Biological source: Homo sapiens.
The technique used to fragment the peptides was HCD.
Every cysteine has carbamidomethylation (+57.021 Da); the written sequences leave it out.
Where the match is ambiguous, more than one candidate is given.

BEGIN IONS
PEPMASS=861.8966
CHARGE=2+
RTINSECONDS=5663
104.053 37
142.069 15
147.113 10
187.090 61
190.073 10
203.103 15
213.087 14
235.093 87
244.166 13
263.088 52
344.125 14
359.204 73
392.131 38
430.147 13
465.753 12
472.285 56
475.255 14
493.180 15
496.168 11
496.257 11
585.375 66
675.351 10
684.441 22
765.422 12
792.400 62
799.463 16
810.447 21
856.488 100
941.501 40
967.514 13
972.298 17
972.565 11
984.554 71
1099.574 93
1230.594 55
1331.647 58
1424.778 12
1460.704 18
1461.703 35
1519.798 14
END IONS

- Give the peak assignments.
  * 104.053 = imm(M)
* 203.103 = y2
* 235.093 = a2
* 263.088 = b2
* 359.204 = y3
* 392.131 = b3
* 472.285 = y4
* 493.180 = b4
* 585.375 = y5
* 684.441 = y6
* 799.463 = y7
* 856.488 = y8
* 967.514 = y9-NH3
* 984.554 = y9
* 1099.574 = y10
* 1331.647 = y12
* 1460.704 = y13

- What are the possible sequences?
  MMETMDQGDVIIRPS, probability 0.99